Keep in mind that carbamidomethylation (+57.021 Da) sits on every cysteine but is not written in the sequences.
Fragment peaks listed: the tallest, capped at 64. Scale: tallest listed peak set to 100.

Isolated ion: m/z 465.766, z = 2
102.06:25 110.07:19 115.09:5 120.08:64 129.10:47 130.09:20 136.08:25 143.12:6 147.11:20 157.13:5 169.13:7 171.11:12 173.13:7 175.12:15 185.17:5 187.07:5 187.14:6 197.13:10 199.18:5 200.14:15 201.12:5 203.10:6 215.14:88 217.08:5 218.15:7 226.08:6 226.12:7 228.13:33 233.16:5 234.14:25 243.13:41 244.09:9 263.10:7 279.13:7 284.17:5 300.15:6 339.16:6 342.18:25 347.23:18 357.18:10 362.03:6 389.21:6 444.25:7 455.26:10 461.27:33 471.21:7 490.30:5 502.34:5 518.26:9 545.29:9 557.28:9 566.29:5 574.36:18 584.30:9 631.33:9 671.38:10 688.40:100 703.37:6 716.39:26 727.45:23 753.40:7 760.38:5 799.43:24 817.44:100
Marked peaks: y1 147.11, y2 234.14, y3 347.23, y4 461.27, y5 574.36, y6 688.40, y7 817.44, b2 243.13, b3 357.18, b5 584.30, y1-H2O 129.10, y1-NH3 130.09, y4-NH3 444.25, y6-NH3 671.38, y7-H2O 799.43, b3-H2O 339.16, b5-H2O 566.29, a2 215.14, int LS-CO 173.13, int NI-CO 200.14, int LS 201.12, int EN-H2O 226.08, int NI 228.13, int EN 244.09, int NIN 342.18, int NINL 455.26, Imm-E 102.06
Best candidate: IENINLSK
Match confidence: 99%
Mods: none | Molecular formula: C40H71N11O14 | Explained intensity: 65% | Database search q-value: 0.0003 | Precursor neutral mass: 929.517 Da | Residues whose order the peaks leave open: none

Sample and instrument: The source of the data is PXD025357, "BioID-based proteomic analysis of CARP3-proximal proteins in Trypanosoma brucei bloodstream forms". The sample was taken from Trypanosoma brucei. Proteins were subjected to digestion with trypsin. Mass spectrometer used: Q Exactive. Fragments with a clear isotope pattern were recalculated as singly charged ions.